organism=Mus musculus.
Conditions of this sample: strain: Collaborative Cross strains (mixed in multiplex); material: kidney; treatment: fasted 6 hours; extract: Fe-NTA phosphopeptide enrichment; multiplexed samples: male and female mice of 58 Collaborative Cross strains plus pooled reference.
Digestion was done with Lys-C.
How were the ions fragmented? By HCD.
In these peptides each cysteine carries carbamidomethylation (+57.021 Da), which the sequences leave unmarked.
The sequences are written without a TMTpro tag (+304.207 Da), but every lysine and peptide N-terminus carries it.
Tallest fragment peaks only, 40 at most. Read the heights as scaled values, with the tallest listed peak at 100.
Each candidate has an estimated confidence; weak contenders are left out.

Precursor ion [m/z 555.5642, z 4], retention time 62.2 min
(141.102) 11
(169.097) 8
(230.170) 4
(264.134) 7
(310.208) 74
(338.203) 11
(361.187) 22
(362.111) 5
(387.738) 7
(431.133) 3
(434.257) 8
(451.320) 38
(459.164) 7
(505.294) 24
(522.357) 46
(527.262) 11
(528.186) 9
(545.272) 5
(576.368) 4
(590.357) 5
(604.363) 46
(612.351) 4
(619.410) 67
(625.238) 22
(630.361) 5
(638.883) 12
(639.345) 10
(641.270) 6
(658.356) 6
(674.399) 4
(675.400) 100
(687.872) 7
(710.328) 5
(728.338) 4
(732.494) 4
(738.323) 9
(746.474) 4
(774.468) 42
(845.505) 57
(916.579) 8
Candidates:
  EAVAVAPPPS[Phospho]PSLPAK [0.95]
PTMs: phosphorylation on S10; Elemental formula: C86[13C]14H166N19[15N]4O30P; Theoretical neutral mass: 2218.2260 Da; Mass error: +0.8 ppm; Bond coverage: 12 of 15; Protein: Low-density lipoprotein receptor-related protein 2 (Lrp2, A2ARV4); Precursor neutral mass: 2218.228 Da
Marked peaks: 141.10 int AP-CO, 169.10 int AP, 310.21 y3(2+), 362.11 int PPS[Phospho], 434.26 b1, 451.32 y1, 459.16 int PPPS[Phospho], 505.29 b2, 522.36 y2, 576.37 a3, 590.36 y9-H3PO4(2+), 604.36 b3, 619.41 y3, 638.88 y10-H3PO4(2+), 639.35 y9(2+), 674.40 y11-H3PO4(2+), 675.40 b4, 687.87 y10(2+), 732.49 y4, 746.47 a5, 774.47 b5, 845.51 b6, 916.58 y6